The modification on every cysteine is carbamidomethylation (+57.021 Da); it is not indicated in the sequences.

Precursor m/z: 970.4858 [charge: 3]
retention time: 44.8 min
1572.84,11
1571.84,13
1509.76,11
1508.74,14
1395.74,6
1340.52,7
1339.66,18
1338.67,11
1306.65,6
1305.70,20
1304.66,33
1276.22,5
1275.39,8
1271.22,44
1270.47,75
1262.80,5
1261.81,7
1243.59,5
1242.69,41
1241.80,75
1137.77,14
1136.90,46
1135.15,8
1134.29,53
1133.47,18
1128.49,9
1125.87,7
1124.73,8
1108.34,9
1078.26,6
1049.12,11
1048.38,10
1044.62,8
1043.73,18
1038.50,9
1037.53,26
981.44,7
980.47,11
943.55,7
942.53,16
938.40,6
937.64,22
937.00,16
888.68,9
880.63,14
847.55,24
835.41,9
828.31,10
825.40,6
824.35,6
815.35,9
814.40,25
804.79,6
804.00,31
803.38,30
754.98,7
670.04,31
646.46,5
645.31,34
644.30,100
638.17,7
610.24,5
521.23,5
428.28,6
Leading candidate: VGDVGPLGERGPP[Oxidation]GPP[Oxidation]GPP[Oxidation]GEQGLP[Oxidation]GIEGR
Reliability: 60%
Alternatives: VGDVGPLGERGP[Oxidation]PGPP[Oxidation]GPP[Oxidation]GEQGLP[Oxidation]GIEGR 5%
Too few site-determining ions to place the modification firmly.
Assignments (top candidate):
1572.84,11 "b17 M+1"
1571.84,13 "b17"
1509.76,11 "y15 M+1"
1508.74,14 "y15"
1395.74,6 "y14"
1340.52,7 "n/a"
1339.66,18 "b28++"
1338.67,11 "y13"
1306.65,6 "n/a"
1305.70,20 "b14 M+1"
1304.66,33 "b14"
1276.22,5 "n/a"
1275.39,8 "b27++"
1271.22,44 "n/a"
1270.47,75 "y26++"
1262.80,5 "n/a"
1261.81,7 "n/a"
1243.59,5 "n/a"
1242.69,41 "n/a"
1241.80,75 "y25++"
1137.77,14 "n/a"
1136.90,46 "y23++"
1135.15,8 "n/a"
1134.29,53 "n/a"
1133.47,18 "b24++"
1128.49,9 "y11"
1125.87,7 "n/a"
1124.73,8 "b24-H2O++"
1108.34,9 "y22++"
1078.26,6 "n/a"
1049.12,11 "n/a"
1048.38,10 "b22++"
1044.62,8 "n/a"
1043.73,18 "y21++"
1038.50,9 "b11 M+1"
1037.53,26 "b11"
981.44,7 "b10 M+1"
980.47,11 "b10"
943.55,7 "y9 M+1"
942.53,16 "y9"
938.40,6 "n/a"
937.64,22 "n/a"
937.00,16 "y19++"
888.68,9 "y18++"
880.63,14 "n/a"
847.55,24 "n/a"
835.41,9 "b18++"
828.31,10 "y25+++"
825.40,6 "n/a"
824.35,6 "b9"
815.35,9 "y8 M+1"
814.40,25 "y8"
804.79,6 "n/a"
804.00,31 "n/a"
803.38,30 "y16++"
754.98,7 "y15++"
670.04,31 "y13++"
646.46,5 "n/a"
645.31,34 "y6 M+1"
644.30,100 "y6"
638.17,7 "n/a"
610.24,5 "n/a"
521.23,5 "n/a"
428.28,6 "b5"

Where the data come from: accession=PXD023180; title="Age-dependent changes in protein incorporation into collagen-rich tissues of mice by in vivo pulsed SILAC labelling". Sample from Mus musculus. Protein cleavage by trypsin. MS2 fragmentation method: CID. Fragments were measured at unit resolution, so match them within 0.5 m/z.